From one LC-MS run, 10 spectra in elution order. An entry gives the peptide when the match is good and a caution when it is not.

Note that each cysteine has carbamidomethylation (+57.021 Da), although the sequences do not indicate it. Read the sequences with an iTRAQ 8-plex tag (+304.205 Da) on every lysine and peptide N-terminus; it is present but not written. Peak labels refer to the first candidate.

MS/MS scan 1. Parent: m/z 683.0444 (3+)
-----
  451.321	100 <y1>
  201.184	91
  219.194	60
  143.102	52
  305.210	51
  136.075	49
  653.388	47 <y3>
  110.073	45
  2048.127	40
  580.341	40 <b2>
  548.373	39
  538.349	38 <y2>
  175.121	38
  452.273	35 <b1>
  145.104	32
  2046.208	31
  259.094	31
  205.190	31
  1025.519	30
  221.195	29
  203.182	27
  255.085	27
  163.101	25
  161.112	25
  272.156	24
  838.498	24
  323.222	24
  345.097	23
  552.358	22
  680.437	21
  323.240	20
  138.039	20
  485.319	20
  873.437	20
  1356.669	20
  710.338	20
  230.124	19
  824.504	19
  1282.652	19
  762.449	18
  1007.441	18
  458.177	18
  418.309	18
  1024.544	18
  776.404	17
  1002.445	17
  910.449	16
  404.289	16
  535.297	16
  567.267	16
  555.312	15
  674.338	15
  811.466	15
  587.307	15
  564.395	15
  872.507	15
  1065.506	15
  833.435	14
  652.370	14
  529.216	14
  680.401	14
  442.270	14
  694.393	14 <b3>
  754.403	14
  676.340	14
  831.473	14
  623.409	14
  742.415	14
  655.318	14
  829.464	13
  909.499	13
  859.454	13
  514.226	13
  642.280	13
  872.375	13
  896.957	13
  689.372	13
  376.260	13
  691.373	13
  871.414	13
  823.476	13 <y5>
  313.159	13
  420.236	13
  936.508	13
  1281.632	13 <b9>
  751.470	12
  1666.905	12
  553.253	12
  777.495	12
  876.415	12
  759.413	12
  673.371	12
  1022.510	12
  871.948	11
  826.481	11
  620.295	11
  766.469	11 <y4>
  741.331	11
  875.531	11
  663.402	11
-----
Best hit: FQNQSDVTGIN[Deamidated]SK - 65%

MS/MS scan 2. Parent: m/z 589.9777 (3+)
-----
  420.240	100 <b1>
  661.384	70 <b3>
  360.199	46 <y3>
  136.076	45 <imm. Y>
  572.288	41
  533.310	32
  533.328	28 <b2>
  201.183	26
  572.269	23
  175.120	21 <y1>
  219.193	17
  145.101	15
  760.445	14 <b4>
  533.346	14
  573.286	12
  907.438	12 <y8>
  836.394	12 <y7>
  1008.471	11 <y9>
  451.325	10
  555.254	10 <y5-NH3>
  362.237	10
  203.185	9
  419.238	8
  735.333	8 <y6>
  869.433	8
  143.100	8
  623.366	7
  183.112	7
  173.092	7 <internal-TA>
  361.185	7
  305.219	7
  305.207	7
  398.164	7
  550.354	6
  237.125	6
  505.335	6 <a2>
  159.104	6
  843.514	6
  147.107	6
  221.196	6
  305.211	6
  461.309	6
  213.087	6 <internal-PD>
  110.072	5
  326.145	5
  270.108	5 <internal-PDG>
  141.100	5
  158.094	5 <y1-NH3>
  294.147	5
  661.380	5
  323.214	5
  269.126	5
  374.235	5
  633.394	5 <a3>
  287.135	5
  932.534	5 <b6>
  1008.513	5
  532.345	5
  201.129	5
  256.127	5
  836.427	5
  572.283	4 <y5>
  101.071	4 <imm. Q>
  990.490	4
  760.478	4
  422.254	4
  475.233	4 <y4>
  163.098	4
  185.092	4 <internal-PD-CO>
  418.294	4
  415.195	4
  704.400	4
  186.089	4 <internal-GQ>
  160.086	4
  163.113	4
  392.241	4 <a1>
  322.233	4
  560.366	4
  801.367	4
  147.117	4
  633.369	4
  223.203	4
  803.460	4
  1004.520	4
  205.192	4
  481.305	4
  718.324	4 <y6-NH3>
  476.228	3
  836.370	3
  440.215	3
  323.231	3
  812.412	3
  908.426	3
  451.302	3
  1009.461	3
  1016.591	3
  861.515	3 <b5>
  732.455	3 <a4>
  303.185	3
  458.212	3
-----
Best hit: N[Deamidated]LQVTATYPDGQR - 99%

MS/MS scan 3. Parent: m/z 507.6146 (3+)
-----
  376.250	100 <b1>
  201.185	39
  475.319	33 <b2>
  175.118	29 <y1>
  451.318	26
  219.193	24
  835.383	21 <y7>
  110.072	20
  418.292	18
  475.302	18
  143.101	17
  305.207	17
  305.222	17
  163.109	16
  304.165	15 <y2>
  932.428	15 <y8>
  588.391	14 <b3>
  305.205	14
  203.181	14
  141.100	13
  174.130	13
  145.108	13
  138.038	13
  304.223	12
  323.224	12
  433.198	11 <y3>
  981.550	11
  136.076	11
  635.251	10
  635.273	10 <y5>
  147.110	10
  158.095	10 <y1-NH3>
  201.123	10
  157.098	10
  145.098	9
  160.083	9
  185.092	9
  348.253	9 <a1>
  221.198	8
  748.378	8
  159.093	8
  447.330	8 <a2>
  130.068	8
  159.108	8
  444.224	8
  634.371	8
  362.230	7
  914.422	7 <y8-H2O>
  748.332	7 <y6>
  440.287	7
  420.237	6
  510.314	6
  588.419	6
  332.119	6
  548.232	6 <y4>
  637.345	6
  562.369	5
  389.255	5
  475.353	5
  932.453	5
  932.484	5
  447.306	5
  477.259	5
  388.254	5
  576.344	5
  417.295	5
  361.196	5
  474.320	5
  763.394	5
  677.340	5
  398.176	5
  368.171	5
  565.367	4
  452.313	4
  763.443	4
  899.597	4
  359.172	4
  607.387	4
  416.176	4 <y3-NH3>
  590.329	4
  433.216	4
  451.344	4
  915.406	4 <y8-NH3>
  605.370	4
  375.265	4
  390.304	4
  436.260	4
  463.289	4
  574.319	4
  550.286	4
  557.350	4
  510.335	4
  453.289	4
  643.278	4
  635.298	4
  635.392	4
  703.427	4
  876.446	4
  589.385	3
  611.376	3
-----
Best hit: AVLPSLSDEER isolated at M+1 - 99%

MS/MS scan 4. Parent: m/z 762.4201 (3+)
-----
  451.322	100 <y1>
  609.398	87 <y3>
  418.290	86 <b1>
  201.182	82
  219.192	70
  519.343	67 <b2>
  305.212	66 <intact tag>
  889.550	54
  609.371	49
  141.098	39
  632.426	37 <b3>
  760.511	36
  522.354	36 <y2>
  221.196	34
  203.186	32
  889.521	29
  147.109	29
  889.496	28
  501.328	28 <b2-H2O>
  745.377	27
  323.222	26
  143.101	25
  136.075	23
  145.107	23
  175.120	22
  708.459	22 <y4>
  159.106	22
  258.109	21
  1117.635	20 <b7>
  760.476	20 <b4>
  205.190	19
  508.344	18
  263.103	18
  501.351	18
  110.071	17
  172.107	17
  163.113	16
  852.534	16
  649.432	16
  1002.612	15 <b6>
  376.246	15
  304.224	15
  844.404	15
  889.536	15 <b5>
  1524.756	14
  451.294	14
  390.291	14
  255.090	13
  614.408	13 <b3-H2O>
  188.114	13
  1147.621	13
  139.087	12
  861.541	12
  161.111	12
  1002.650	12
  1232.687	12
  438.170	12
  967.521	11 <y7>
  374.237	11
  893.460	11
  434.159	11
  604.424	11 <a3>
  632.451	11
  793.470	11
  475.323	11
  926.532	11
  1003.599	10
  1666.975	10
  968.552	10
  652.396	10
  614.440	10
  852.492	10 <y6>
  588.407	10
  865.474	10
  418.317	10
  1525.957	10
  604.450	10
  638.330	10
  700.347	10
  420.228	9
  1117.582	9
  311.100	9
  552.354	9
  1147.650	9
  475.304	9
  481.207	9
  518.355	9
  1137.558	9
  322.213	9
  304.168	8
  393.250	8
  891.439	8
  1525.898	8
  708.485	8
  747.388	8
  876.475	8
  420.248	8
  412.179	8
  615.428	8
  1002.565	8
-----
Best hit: LTIQEIDNSN[Deamidated]GSVSAK - 95%

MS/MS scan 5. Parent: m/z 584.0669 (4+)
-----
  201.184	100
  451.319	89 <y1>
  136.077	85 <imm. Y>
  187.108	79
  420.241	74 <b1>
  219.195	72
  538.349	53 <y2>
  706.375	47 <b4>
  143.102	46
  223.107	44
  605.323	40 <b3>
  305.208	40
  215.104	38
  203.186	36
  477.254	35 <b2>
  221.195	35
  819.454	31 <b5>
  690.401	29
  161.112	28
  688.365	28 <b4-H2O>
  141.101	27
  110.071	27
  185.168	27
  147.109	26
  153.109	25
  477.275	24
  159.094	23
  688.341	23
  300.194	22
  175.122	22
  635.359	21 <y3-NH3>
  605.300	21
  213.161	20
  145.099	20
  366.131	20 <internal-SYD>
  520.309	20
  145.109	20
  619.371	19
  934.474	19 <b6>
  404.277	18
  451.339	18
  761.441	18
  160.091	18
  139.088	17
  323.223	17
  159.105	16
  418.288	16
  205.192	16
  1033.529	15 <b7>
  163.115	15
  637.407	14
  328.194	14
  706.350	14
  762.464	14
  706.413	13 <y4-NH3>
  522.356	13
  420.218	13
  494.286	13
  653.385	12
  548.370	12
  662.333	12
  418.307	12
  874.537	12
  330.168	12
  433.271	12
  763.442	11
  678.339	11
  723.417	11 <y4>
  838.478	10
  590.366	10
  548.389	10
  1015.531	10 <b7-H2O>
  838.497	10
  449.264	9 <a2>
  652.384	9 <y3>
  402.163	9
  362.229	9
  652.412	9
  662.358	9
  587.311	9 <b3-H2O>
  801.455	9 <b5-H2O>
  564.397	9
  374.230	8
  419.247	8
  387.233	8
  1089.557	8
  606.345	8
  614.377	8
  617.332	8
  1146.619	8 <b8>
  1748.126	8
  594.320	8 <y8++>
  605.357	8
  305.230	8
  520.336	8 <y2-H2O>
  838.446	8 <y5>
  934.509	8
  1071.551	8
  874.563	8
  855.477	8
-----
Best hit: N[Deamidated]GQTLN[Deamidated]VLVSYDANSK - 98%

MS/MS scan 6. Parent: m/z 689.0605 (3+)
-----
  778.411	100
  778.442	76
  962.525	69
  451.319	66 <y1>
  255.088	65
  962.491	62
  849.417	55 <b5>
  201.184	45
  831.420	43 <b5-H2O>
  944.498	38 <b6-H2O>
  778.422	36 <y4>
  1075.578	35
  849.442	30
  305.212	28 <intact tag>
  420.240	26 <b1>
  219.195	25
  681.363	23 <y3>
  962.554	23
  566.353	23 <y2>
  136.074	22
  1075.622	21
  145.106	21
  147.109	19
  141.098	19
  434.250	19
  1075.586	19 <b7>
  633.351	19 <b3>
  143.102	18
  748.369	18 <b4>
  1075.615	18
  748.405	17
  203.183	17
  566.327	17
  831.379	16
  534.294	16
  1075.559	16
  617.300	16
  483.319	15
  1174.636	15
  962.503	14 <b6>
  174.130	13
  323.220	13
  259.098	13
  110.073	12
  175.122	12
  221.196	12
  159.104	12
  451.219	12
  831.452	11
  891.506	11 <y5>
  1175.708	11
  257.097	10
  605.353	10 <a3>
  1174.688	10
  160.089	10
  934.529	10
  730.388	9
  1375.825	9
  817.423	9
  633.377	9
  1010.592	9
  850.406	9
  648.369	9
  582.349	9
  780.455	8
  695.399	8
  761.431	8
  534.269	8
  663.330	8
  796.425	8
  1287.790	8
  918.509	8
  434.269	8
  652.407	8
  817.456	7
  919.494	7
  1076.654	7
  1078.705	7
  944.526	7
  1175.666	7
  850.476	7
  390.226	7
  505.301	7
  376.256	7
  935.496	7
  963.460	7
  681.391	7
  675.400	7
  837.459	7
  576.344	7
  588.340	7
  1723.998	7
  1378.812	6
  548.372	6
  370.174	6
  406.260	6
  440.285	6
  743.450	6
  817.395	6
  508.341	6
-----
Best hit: DNVDTLIVIPN[Deamidated]DK - 99%

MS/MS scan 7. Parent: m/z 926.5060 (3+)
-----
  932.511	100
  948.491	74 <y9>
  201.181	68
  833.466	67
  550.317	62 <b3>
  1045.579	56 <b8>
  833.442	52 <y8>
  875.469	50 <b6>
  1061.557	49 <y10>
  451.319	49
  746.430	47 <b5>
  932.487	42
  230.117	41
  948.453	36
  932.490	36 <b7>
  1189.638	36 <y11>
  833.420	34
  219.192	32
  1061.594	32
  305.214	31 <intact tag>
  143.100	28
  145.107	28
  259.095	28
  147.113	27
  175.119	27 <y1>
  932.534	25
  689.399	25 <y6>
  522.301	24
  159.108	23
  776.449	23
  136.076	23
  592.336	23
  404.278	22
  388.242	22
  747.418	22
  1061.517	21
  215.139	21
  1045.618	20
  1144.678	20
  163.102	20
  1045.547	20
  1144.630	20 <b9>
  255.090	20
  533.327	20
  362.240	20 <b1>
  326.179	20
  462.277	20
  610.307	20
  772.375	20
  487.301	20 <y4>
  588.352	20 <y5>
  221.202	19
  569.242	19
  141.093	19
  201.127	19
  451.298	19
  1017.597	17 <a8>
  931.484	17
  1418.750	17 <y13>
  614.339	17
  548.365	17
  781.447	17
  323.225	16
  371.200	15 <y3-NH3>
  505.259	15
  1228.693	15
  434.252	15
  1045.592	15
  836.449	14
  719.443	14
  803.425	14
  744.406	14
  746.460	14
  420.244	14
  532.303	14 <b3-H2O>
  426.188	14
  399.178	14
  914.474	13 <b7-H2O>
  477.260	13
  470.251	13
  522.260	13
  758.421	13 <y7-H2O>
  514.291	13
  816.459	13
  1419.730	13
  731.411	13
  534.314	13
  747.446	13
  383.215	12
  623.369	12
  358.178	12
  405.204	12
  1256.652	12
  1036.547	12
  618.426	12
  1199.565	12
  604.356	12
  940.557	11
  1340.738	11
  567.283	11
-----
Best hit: GTSPVEGIVTLTQQLN[Deamidated]GSTTVNVR isolated at M+1 - 85% or GTSPVEGIVTLTQ[Deamidated]QLN[Deamidated]GSTTVNVR - 5%
Either deamidation, or the instrument picked a heavier isotope.

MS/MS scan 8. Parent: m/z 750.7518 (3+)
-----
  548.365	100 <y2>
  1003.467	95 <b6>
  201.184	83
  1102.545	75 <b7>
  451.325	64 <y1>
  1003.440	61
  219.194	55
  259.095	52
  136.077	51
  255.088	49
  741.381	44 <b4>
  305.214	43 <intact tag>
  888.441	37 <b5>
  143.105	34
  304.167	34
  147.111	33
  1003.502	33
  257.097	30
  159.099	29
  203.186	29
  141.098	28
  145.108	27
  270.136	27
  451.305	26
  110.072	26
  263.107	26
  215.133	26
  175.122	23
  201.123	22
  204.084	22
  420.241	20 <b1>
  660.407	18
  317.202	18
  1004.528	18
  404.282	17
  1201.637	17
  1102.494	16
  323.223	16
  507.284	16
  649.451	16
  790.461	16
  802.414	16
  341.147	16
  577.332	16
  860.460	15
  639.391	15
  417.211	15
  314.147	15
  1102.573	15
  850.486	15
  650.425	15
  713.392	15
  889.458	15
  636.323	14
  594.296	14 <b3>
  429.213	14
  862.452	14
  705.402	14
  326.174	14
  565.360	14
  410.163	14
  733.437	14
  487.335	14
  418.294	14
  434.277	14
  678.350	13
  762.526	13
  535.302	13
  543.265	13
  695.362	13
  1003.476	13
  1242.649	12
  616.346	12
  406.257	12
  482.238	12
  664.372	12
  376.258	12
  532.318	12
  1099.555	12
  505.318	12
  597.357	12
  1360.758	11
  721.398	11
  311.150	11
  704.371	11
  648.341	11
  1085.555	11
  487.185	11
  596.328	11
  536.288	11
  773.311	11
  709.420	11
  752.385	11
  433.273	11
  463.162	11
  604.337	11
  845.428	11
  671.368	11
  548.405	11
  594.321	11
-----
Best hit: DSSFFDVVASQLTPK isolated at M+1 - 98%

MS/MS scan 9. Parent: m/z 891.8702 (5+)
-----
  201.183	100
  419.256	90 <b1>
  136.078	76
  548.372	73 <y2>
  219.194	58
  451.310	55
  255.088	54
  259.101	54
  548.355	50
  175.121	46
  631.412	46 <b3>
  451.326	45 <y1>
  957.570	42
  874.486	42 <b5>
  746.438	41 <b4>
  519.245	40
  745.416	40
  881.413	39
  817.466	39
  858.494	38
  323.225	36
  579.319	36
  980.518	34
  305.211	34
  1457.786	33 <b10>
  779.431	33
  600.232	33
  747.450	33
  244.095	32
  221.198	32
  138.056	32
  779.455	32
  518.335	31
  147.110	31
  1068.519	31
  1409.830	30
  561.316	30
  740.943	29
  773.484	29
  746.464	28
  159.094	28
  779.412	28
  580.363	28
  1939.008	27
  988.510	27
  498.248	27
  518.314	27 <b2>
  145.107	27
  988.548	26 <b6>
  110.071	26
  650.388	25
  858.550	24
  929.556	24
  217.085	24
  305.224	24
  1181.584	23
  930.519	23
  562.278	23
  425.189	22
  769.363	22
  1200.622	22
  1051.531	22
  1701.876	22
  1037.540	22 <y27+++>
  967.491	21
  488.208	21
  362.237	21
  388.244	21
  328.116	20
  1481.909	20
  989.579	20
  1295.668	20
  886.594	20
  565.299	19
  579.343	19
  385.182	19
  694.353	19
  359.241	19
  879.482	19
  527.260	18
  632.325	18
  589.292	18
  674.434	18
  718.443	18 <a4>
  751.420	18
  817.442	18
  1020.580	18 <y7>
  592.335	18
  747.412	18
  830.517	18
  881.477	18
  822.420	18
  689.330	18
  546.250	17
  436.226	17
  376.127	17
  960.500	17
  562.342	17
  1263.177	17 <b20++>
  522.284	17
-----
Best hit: NVLDQNIENLTSSRPPLVDDLFGDFSGSVGATNEPK isolated at M+1 - 90%

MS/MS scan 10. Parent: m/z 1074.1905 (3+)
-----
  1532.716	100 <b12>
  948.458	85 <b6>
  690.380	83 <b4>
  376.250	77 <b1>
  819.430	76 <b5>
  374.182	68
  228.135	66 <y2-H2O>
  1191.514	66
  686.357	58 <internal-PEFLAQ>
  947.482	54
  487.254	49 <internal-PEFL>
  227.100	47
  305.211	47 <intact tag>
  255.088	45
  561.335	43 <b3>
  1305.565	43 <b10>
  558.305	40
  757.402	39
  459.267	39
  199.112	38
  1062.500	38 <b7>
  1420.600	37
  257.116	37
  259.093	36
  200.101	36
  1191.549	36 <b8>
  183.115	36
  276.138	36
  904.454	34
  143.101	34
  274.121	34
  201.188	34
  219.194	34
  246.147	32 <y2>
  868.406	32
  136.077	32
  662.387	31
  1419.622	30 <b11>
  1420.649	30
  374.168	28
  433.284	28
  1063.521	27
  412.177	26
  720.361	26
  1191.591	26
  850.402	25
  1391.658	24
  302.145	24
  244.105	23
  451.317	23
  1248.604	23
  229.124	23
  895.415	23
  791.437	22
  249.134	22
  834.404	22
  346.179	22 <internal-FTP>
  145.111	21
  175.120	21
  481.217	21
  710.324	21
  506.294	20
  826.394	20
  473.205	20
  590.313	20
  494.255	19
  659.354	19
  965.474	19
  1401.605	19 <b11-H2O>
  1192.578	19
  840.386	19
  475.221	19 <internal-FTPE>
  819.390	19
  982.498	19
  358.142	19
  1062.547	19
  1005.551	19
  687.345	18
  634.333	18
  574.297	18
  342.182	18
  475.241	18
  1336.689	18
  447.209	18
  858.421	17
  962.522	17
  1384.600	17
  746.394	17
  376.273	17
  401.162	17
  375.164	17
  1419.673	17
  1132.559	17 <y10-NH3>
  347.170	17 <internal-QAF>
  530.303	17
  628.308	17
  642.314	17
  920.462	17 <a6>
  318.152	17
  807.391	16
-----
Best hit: AGQEEENEGGNIFSGFTPEFLAQAFQV - 90%

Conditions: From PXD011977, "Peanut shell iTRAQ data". The material is from Arachis hypogaea. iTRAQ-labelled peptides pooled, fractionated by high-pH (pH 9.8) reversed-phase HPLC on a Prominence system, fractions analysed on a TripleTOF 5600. Digestion was done with trypsin. Analysis was carried out on TripleTOF 5600.